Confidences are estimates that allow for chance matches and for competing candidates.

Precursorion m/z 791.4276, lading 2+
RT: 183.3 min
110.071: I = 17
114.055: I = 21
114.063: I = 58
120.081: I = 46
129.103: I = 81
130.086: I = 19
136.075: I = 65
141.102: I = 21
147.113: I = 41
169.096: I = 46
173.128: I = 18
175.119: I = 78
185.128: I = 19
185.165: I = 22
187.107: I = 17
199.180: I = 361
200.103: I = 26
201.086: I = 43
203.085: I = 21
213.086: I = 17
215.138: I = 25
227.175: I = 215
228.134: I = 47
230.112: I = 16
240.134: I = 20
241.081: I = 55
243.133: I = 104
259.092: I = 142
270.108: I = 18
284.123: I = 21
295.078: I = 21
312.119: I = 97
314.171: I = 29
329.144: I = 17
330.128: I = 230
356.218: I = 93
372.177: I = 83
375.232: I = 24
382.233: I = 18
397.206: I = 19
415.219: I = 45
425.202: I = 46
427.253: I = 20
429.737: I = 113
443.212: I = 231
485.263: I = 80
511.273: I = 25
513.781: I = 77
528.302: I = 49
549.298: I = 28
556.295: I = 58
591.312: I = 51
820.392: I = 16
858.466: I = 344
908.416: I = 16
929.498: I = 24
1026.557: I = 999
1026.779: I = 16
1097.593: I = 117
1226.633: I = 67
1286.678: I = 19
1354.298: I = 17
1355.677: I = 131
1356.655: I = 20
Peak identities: int(AP-CO) at 141.102, int(AP) at 169.096, y1 at 175.119, a2 at 199.180, int(EA) at 201.086, int(IE-CO) at 215.138, b2 at 227.175, int(APA) at 240.134, int(EE-H2O) at 241.081, int(IE) at 243.133, int(EE) at 259.092, int(EEA-H2O) at 312.119, int(EEA) at 330.128, b3 at 356.218, int(IEE) at 372.177, y3 at 375.232, y8++ at 429.737, int(IEEA) at 443.212, b4 at 485.263, y10++ at 513.781, a5 at 528.302, y11++ at 549.298, b5 at 556.295, y5 at 591.312, y8 at 858.466, y9 at 929.498, y10 at 1026.557, y11 at 1097.593, y12 at 1226.633, y13 at 1355.677
Suggested sequence: IIEEAPAPGLSESIR
Est. probability: 99%
Modified residues: none
Formula: C69H116N18O24
Monoisotopic mass: 1580.8410 Da
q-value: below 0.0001

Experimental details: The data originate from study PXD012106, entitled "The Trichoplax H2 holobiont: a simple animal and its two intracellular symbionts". Organism of origin: Trichoplax sp. H2. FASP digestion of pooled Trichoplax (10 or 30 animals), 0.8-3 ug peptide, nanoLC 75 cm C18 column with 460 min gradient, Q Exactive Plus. The sample: material: whole animals. Peptides were generated by digestion with trypsin. Peptide fragmentation: HCD.